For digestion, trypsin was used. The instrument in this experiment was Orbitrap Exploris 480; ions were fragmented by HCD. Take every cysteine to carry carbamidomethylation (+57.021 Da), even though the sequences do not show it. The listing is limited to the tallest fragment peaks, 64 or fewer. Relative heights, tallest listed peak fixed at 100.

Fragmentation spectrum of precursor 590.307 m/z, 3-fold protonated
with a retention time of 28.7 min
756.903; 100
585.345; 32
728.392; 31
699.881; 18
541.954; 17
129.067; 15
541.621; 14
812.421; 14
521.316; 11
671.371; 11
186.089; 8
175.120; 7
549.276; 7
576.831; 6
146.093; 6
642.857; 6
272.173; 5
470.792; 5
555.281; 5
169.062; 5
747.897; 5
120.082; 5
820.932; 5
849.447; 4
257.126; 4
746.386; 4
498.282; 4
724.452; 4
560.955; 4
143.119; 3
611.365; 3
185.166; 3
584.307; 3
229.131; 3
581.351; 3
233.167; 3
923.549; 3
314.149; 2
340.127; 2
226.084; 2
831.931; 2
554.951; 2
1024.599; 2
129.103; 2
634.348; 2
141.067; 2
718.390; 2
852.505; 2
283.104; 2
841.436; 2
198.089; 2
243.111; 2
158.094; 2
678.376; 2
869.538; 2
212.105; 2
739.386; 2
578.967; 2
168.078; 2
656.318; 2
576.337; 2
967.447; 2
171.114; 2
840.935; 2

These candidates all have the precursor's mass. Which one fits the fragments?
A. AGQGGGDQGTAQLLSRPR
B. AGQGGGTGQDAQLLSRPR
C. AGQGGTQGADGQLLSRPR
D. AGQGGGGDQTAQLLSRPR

D
Matched fragment ions of the b and y series: 14 for A, 13 for B, 11 for C and 16 for D.

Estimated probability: 0.99
Fragment annotation: y_15^2 756.903, y_10^2 585.345, y_14^2 728.392, y_13^2 699.881, b_2 129.067, y_16-NH3^2 812.421, y_9^2 521.316, y_12^2 671.371, GQ internal 186.089, y_1 175.120, y_10-NH3^2 576.831, y_11^2 642.857, y_2 272.173, y_8^2 470.792, y_15-H2O^2 747.897, y_16^2 820.932, y_17^2 849.447, b_3 257.126, y_4-NH3 498.282, y_6-NH3 724.452, y_5-NH3 611.365, parent-H2O^3 584.307, a_3 229.131, y_8-NH3 923.549, b_4 314.149, y_9-NH3 1024.599, y_11-NH3^2 634.348, y_7-NH3 852.505, y_17-NH3^2 iso1 841.436, GQG internal 243.111, y_1-NH3 158.094, y_7 869.538, y_10-H2O^2 576.337, y_17-NH3^2 840.935